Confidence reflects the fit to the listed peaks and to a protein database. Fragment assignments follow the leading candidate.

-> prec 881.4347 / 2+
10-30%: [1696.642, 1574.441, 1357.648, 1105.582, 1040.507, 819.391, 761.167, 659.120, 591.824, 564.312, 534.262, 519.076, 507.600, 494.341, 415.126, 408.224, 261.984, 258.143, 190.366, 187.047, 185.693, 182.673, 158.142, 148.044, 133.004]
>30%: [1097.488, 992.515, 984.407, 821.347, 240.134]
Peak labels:
- y7, 821.347
- y8, 984.407
- y9, 1097.488
- y11, 1357.648
- b3, 258.143
- b3-H2O, 240.134
- b5-H2O, 534.262
- int(LFF), 408.224
Sequences that fit:
  GSLFFLLYGEEC[Carbamidomethyl]AQK (good, 90%)
Mods: carbamidomethylation on C12
Theoretical neutral mass: 1760.8444 Da
Share of listed intensity explained: 45%
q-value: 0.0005
Species: Mus musculus

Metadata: The sample under study is from Mus musculus. Sample conditions: strain: 4T1; tumor type: breast cancer; extract: membrane-enriched fraction. Peptides were generated by digestion with trypsin. Instrument used: Q Exactive. Fragmentation used: HCD.